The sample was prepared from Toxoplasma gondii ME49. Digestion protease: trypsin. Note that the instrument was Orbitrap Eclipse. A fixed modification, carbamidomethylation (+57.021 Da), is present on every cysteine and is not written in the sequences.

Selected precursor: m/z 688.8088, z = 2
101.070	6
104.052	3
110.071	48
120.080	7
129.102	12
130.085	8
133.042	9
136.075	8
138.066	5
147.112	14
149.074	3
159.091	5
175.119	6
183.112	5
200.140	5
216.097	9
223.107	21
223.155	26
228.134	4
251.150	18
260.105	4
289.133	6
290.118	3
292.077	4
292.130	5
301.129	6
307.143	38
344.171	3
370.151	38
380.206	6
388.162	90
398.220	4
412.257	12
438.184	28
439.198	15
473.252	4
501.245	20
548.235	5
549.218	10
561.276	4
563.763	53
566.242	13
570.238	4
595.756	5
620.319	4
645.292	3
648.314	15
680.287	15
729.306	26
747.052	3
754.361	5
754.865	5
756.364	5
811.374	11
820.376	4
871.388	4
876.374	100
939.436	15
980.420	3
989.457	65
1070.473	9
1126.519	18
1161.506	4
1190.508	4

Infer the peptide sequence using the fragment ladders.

With m/z 688.8088 and charge 2+, the precursor has a neutral mass of 1375.603 Da.

Series: y; read from: C-terminus; start: water plus a proton (19.018):
y1 147.112: +128.094 = K
y2 307.143: +160.031 = C(+57.02)
y3 438.184: +131.041 = M
y4 566.242: +128.058 = Q
y5 729.306: +163.064 = Y
y6 876.374: +147.068 = F
y7 989.457: +113.083 = L/I
y8 1126.519: +137.062 = H
The last y ion falls 250.09 short of MH+, which corresponds to a mass that would fit S + Y

b series (read from the N-terminus; start 1.007, a proton):
b(n) 388.162: +387.155 = a gap, not read here
b(n) 501.245: +113.083 = L/I
b(n) 648.314: +147.069 = F
b(n) 811.374: +163.060 = Y
b(n) 939.436: +128.062 = Q
b(n) 1070.473: +131.037 = M
Final b -> MH+ less water: 288.13 = a mass that would fit C(+57.02) + K

Combined: [250.09 Da]HLFYQMCK. These steps give only the mass of each gap. L stands for leucine or isoleucine, which have the same mass.

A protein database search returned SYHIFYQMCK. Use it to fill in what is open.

The gap of 250.09 is SY, calculated 250.095.
Peptide mass: 1375.605 Da (calculated).

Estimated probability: 99%
Explained peaks: {"y1": 147.112, "y2": 307.143, "y3": 438.184, "y4": 566.242, "y5": 729.306, "y6": 876.374, "y7": 989.457, "y8": 1126.519, "y8^2": 563.763, "y9^2": 645.292, "b3": 388.162, "b4": 501.245, "b5": 648.314, "b6": 811.374, "b7": 939.436, "b8": 1070.473, "y1-18": 129.102, "y1-17": 130.085, "y2-18": 289.133, "y2-17": 290.118, "y4-18": 548.235, "y4-17": 549.218, "b3-18": 370.151, "a2": 223.107, "a4": 473.252, "a5": 620.319, "internal HI-28": 223.155, "internal HI": 251.150, "internal QM": 260.105, "internal MC": 292.077, "internal YQ": 292.130, "internal YH": 301.129, "internal HIF": 398.220, "internal FYQ": 439.198, "internal FYQM": 570.238, "imm(Q)": 101.070, "imm(M)": 104.052, "imm(H)": 110.071, "imm(F)": 120.080, "imm(C(cam))": 133.042, "imm(Y)": 136.075}